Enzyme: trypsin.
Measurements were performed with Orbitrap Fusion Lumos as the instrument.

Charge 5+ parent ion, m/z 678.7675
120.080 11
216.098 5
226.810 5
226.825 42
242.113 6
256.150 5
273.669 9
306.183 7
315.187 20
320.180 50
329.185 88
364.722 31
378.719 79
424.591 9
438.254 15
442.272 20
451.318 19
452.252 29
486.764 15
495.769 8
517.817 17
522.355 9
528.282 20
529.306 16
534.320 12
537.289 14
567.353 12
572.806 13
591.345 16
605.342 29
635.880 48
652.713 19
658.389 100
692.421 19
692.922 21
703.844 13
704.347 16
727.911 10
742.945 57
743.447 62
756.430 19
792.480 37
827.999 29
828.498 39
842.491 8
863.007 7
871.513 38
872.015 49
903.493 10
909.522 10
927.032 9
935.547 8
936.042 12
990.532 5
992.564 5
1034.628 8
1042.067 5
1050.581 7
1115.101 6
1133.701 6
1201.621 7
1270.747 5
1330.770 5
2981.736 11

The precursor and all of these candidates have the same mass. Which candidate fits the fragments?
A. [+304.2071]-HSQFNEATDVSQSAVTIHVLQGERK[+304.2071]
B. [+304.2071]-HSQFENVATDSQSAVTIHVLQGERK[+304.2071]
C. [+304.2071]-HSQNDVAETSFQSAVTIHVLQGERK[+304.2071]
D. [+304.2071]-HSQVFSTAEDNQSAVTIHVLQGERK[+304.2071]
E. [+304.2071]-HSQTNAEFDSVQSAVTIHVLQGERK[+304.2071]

Candidate D. Matches among the b and y ions: 16 for A, 16 for B, 16 for C, 24 for D and 16 for E.

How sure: near certain
Identified fragments: 329.185 [b3(2+)], 378.719 [b4(2+)], 743.447 [y10(2+) isotope], 742.945 [y10(2+)], 320.180 [b3-H2O(2+)], 872.015 [y13(2+) isotope], 635.880 [y8(2+)], 828.498 [y12(2+) isotope], 871.513 [y13(2+)], 792.480 [y11(2+)], 452.252 [b5(2+)], 827.999 [y12(2+)], 692.922 [y9(2+) isotope], 442.272 [b1], 756.430 [b4], 451.318 [y1], 692.421 [y9(2+)], 517.817 [y6(2+)], 704.347 [b10(2+) isotope], 529.306 [b2], 486.764 [b6-H2O(2+)], 537.289 [b7-H2O(2+)], 572.806 [b8-H2O(2+)], 703.844 [b10(2+)], 936.042 [y14(2+) isotope], 567.353 [y7(2+)], 120.080 [imm(F)], 903.493 [b5], 927.032 [y14-NH3(2+)], 1034.628 [y6], 935.547 [y14(2+)], 495.769 [b6(2+)], 863.007 [y13-NH3(2+)], 1133.701 [y7], 1270.747 [y8], 992.564 [y15(2+)], 990.532 [b6], 256.150 [b2-H2O(2+)], 216.098 [SQ internal]